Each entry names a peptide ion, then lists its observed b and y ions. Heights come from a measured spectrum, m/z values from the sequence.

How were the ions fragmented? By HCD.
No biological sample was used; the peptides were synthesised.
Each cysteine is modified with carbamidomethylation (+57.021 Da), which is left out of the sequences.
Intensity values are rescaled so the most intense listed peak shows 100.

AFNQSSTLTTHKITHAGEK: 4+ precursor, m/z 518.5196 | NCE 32
147.11	23	y1
219.11	48	b2
333.18	6	y3
404.21	20	y4
408.22	6	y11+++
442.25	4	y8++
445.92	5	y12+++
461.21	3	b4
508.61	16	y14+++
510.78	24	y9++
537.62	7	y15+++
541.27	15	y5
561.31	23	y10++
611.83	62	y11++
642.32	22	y6
642.32	22	b18+++
668.37	51	y12++
718.90	46	y13++
755.40	30	y7
762.41	51	y14++
805.93	100	y15++
883.50	21	y8
1020.56	7	y9
1121.61	4	y10

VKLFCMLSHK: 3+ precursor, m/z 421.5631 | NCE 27
147.11	20	y1
186.11	1	y3++
228.17	17	b2
242.65	6	y4++
284.17	30	y2
308.17	4	y5++
324.68	11	b5++
341.25	8	b3
371.20	60	y3
388.18	18	y6++
461.72	31	y7++
484.29	64	y4
488.32	7	b4
518.26	72	y8++
582.31	100	y9++
615.33	52	y5
648.35	22	b5
775.36	62	y6
779.39	13	b6
922.43	32	y7
1035.51	13	y8

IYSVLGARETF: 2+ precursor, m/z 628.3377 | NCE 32
166.09	5	y1
267.13	2	y2
277.15	25	b2
364.19	16	b3
397.21	1	y7++
463.26	3	b4
552.28	4	y4
623.31	7	y5
680.34	69	y6
793.42	66	y7
860.50	1	b8
892.49	20	y8
979.52	100	y9
1090.59	1	b10
1142.58	19	y10

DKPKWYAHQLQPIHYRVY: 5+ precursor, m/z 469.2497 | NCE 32
157.10	1	b4+++
182.08	33	y1
235.14	2	b4++
244.13	16	b2
281.15	5	y2
328.18	8	b5++
341.18	2	b3
342.84	7	b8+++
369.19	78	y5++
385.53	12	b9+++
409.71	2	b6++
423.22	5	b10+++
425.73	8	y6++
437.25	24	y3
445.23	5	b7++
465.91	10	b11+++
469.28	55	b4
474.26	61	y7++
485.26	32	y11+++
498.26	2	b12+++
508.94	14	y12+++
513.76	20	b8++
538.29	7	y8++
563.29	28	y13+++
577.79	21	b9++
581.64	3	b14+++
594.83	8	y9++
600.31	89	y4
625.32	27	y14+++
634.33	15	b10++
658.86	9	y10++
668.02	9	y15+++
698.36	15	b11++
727.39	11	y11++
737.37	100	y5
762.91	6	y12++
844.44	5	y13++
850.46	10	y6
889.46	2	b7
947.51	50	y7
1075.57	5	y8

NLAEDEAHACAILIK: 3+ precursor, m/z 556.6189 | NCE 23
147.11	4	y1
228.13	19	b2
260.20	2	y2
299.17	4	b3
463.27	1	y8++
498.79	2	y9++
563.31	2	y10++
620.82	6	y11++
685.34	19	y12++
717.43	2	y6
720.86	100	y13++
777.40	2	y14++
788.47	2	y7

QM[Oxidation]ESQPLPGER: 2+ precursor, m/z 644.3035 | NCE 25
175.12	3	y1
276.10	4	b2
458.24	64	y4
492.18	5	b4
571.32	4	y5
620.23	4	b5
668.37	100	y6
796.43	9	y7
830.37	4	b7
883.46	14	y8
1012.51	20	y9

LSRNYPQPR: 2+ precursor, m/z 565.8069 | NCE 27
175.12	100	y1
272.17	42	y2
357.22	61	b3
471.27	38	b4
497.28	52	y4
509.26	63	y8++
774.39	47	y6
859.44	82	b7

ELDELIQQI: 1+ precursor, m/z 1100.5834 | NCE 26
132.10	3	y1
243.13	9	b2
260.16	20	y2
358.16	28	b3
388.22	34	y3
487.20	34	b4
501.30	20	y4
600.29	100	b5
614.39	6	y5
713.37	60	b6
841.43	32	b7
858.46	7	y7
969.49	29	b8

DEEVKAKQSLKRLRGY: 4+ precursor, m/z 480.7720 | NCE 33
182.08	100	y1
239.10	6	y2
245.08	43	b2
332.70	1	y5++
374.12	10	b3
396.75	2	y6++
400.71	1	b7++
416.92	3	y10+++
440.60	13	y11+++
453.29	4	y7++
483.30	55	y12+++
496.80	41	y8++
508.29	3	y4
516.32	59	y13+++
559.34	75	y14+++
560.83	53	y9++
561.33	27	b14+++
580.34	4	b15+++
602.35	20	y15+++
624.88	28	y10++
660.40	71	y11++
724.45	29	y12++
773.98	3	y13++

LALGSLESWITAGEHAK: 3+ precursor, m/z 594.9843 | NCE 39
147.11	46	y1
185.13	69	b2
218.15	7	y2
298.21	8	b3
355.21	40	y3
484.25	7	y4
541.27	45	y5
612.31	40	y6
713.36	100	y7
826.44	43	y8
957.50	8	b9
1012.52	15	y9
1099.55	24	y10
1228.60	11	y11

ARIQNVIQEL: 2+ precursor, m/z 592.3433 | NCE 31
132.10	25	y1
228.15	3	b2
261.14	6	y2
292.17	7	b5++
341.23	3	b3
341.70	19	b6++
389.20	8	y3
398.25	4	b7++
462.27	1	b8++
469.29	9	b4
502.29	1	y4
526.80	5	b9++
583.33	39	b5
682.40	93	b6
795.48	100	b7
923.54	62	b8
1052.58	17	b9

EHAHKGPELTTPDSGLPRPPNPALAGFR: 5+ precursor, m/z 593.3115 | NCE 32
175.12	3	y1
267.11	6	b2
322.19	1	y2
338.15	3	b3
366.21	5	y7++
379.21	6	y3
431.58	1	y12+++
443.71	1	b8++
450.25	15	y4
475.20	2	b4
500.25	1	b9++
500.91	1	b14+++
519.91	1	b15+++
520.29	3	y10++
550.78	3	b10++
563.33	26	y5
587.98	1	y17+++
598.34	1	y11++
601.30	14	b11++
603.30	1	b5
634.37	4	y6
641.99	1	b18+++
646.86	100	y12++
660.32	1	b6
703.41	3	y13++
707.34	4	b13++
731.42	4	y7
731.92	5	y14++
744.71	6	b21+++
750.86	1	b14++
757.37	1	b7
775.43	5	y15++
779.37	12	b15++
832.95	2	y16++
835.91	2	b16++
999.50	1	b9
1039.57	5	y10
1100.55	1	b10
1116.56	1	b21++
1201.60	2	b11

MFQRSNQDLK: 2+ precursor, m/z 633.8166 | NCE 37
147.11	38	y1
260.20	32	y2
279.12	5	b2
375.22	3	y3
407.17	3	b3
494.76	2	y8++
504.22	5	b8++
563.28	7	b4
568.30	2	y9++
617.33	2	y5
650.31	3	b5
704.36	3	y6
764.35	9	b6
860.46	3	y7
892.41	7	b7
988.52	7	y8
1007.44	100	b8
1120.52	4	b9
1135.59	4	y9